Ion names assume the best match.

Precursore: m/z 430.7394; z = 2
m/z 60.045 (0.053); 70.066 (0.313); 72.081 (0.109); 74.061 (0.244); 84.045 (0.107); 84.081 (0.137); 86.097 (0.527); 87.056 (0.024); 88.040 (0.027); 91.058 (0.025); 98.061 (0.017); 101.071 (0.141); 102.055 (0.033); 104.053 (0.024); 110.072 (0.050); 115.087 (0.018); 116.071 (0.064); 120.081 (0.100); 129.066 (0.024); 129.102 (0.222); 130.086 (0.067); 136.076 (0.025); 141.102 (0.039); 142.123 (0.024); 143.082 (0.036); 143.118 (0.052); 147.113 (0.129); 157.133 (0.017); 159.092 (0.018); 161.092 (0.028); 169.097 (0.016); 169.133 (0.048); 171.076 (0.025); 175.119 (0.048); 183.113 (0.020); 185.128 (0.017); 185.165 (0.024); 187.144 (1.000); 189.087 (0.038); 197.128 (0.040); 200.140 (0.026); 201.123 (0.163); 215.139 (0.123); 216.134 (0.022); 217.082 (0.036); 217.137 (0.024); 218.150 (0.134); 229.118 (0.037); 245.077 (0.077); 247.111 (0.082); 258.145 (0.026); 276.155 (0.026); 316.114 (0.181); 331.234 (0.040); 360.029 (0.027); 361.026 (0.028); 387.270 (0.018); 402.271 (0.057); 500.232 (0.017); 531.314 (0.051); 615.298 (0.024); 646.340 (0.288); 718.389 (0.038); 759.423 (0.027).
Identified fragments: 147.113 [y1], 218.150 [y2], 331.234 [y3], 402.271 [y4], 531.314 [y5], 646.340 [y6], 759.423 [y7], 215.139 [b2], 129.102 [y1-18], 130.086 [y1-17], 200.140 [y2-18], 201.123 [y2-17], 197.128 [b2-18], 74.061 [a1], 187.144 [a2], 157.133 [int AL-28], 185.128 [int AL], 217.082 [int DE-28], 229.118 [int LD], 245.077 [int DE], 316.114 [int DEA], 84.045 [imm. E-18], 84.081 [imm. K-17], 86.097 [imm. L/I], 88.040 [imm. D], 102.055 [imm. E]
Suggested sequence: TLDEALAK (prob. 99%)
Formula: C37H65N9O14
Calculated monoisotopic mass: 859.4651 Da
Error: -1.0 ppm
Share of listed intensity explained: 69%
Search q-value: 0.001
From protein: HAUS augmin-like complex, subunit 6 (Haus6, Q6NV99)
Position in protein: 64-71
Organism: Mus musculus
Order taken from the database: none

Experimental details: Sample from Mus musculus. Conditions of this sample: strain: B16F10; material: cells; genotype: stable expression of TurboID-MFN2; extract: streptavidin pull-down of biotinylated proteins. Digest: trypsin. Fragmentation by HCD; spectra measured on Q Exactive.